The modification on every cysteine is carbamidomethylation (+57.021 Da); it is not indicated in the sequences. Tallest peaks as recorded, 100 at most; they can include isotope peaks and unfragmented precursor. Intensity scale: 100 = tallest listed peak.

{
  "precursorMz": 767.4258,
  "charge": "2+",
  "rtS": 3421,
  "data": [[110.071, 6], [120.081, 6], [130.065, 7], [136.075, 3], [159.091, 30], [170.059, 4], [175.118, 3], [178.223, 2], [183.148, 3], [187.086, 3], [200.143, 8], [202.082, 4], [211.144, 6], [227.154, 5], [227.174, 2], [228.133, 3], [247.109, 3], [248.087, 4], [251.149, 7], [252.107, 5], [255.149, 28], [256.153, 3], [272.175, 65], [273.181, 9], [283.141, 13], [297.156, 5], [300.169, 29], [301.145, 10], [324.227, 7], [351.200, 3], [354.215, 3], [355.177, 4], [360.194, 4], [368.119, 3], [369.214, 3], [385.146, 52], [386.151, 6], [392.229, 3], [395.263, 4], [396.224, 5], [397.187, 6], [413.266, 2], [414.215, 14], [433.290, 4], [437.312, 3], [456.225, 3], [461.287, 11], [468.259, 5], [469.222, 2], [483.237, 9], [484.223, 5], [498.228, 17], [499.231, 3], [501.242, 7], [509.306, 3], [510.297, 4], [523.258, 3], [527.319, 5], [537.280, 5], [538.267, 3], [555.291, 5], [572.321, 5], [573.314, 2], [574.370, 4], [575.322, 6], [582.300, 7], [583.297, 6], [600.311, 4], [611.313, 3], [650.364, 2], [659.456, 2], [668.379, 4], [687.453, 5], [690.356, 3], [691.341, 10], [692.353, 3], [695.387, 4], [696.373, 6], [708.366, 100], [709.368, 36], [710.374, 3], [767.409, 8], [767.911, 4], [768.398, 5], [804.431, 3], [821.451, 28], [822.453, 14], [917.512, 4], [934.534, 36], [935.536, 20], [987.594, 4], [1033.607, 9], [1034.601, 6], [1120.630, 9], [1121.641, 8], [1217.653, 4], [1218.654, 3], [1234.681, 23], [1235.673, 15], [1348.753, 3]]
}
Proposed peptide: WLNSVLLPLLHND
Probability correct: 0.99
Other contenders: n/a
PTMs: none
Bond coverage: 10 of 12
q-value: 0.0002
Observed mass: 1532.837 Da
Specificity: one end was not made by the enzyme
Peak annotations: H immonium = 110.071; W immonium = 159.091; int(LP-CO) = 183.148; int(LN-CO) = 200.143; int(NS) = 202.082; int(LP) = 211.144; int(LL) = 227.174; int(LN) = 228.133; y2 = 248.087; int(LH) = 251.149; int(HN) = 252.107; a2 = 272.175; a2 M+1 = 273.181; int(NSV-H2O) = 283.141; b2 = 300.169; int(NSV) = 301.145; int(LLP) = 324.227; y3-NH3 = 368.119; y3 = 385.146; y3 M+1 = 386.151; b3-NH3 = 397.187; b3 = 414.215; int(LLPL) = 437.312; int(PLLH) = 461.287; b4-H2O = 483.237; b4-NH3 = 484.223; y4 = 498.228; y4 M+1 = 499.231; b4 = 501.242; a5 = 572.321; int(PLLHN) = 575.322; b5-H2O = 582.300; b5 = 600.311; y5 = 611.313; y6-H2O = 690.356; y6-NH3 = 691.341; y6-NH3 M+1 = 692.353; b6-H2O = 695.387; b6-NH3 = 696.373; y6 = 708.366; y6 M+1 = 709.368; y6 M+2 = 710.374; y7-NH3 = 804.431; y7 = 821.451; y7 M+1 = 822.453; y8-NH3 = 917.512; y8 = 934.534; y8 M+1 = 935.536; y9 = 1033.607; y9 M+1 = 1034.601; y10 = 1120.630; y10 M+1 = 1121.641; y11-NH3 = 1217.653; y11-NH3 M+1 = 1218.654; y11 = 1234.681; y11 M+1 = 1235.673

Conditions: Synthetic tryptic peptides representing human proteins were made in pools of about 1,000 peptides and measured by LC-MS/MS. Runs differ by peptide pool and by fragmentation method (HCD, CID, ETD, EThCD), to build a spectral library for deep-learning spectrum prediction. Experimental condition: run type: standard; material: synthetic tryptic peptide pool. The measurements used Orbitrap Fusion ETD as the mass spectrometer and HCD for fragmentation. Source: synthetic peptides.